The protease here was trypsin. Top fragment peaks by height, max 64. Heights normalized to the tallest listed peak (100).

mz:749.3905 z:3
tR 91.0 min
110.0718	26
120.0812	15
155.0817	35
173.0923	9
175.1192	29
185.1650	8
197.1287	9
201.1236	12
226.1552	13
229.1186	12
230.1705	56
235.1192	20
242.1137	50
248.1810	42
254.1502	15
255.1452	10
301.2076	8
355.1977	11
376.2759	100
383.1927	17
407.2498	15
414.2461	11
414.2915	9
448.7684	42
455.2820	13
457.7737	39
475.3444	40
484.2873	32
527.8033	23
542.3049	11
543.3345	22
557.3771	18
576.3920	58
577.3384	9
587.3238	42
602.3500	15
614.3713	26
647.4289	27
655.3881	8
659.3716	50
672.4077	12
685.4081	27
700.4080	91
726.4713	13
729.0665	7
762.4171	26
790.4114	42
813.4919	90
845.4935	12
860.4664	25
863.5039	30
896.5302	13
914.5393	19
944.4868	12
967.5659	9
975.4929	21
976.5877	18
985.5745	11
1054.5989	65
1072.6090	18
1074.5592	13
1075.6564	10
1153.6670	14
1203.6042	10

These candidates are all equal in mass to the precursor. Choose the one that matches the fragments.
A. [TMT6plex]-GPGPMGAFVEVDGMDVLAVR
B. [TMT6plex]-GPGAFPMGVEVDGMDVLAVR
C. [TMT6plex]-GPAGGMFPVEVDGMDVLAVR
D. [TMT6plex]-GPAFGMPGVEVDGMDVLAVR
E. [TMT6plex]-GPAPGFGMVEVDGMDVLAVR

D.

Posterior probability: 99%
Ions assigned: y1 (175.1192) | y5 (557.3771) | y6 (672.4077) | y8 (860.4664) | y9 (975.4929) | y10 (1074.5592) | y11 (1203.6042) | b3 (455.2820) | b4 (602.3500) | b5 (659.3716) | b6 (790.4114) | b8 (944.4868) | a6 (762.4171) | immonium F (120.0812) | intact tag (230.1705)
Likely interfering peptide: [TMT6plex]-EVEIITASVVLDTATVK[TMT6plex], 3+, precursor 749.45. Ions: y1 (376.2759) | y2 (475.3444) | y3 (576.3920) | b3 (587.3238) | y4 (647.4289) | b4 (700.4080) | b5 (813.4919) | y6 (863.5039) | b6 (914.5393) | y7 (976.5877) | b7 (985.5745) | b8 (1072.6090) | y8 (1075.6564)